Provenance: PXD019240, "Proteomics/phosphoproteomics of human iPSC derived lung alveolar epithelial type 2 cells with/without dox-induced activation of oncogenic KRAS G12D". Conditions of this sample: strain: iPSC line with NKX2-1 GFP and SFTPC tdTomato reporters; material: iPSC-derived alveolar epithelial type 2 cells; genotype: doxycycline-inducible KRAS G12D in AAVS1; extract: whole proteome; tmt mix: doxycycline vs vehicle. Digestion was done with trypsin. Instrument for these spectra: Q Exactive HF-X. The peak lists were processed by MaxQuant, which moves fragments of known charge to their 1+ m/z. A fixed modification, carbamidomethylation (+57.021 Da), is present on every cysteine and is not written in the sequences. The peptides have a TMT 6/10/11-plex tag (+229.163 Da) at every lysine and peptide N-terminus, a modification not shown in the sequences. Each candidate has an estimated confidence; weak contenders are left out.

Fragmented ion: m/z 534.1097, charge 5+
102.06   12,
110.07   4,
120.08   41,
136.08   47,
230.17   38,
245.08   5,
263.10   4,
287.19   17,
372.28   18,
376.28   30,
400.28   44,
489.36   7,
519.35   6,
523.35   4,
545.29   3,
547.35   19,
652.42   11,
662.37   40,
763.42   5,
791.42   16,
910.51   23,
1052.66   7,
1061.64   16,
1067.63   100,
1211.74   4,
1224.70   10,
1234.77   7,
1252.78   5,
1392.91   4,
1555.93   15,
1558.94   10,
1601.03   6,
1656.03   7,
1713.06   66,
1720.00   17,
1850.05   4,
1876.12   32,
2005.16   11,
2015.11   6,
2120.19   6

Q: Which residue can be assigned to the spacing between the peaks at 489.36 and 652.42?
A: The spacing of 163.06 matches tyrosine (Y), whose residue mass is 163.06.

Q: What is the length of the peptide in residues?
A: 15 residues.

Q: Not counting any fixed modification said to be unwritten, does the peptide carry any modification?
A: No modifications to list.

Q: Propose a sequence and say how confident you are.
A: GLFDEYGSKKSDYIK (99%)

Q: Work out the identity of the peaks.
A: imm(E) = 102.06, imm(F) = 120.08, imm(Y) = 136.08, whole tag = 230.17, internal DE = 245.08, internal FD = 263.10, b1 = 287.19, a2 = 372.28, y1 = 376.28, b2 = 400.28, y2 = 489.36, a3 = 519.35, b3 = 547.35, y3 = 652.42, b4 = 662.37, a5 = 763.42, b5 = 791.42, y6 = 1211.74, y8 = 1656.03, y9 = 1713.06, y10 = 1876.12, y11 = 2005.16, b12 = 2015.11, y12 = 2120.19

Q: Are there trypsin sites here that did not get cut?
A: The peptide has 2, after K9 and K10.

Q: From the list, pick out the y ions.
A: y1, y2, y3, y6, y8, y9, y10, y11 and y12.

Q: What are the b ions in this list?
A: b1, b2, b3, b4, b5 and b12.

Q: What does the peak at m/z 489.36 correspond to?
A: m/z: 489.36 | Ion: y2 | Description: the last 2 residues (IK), charge 1+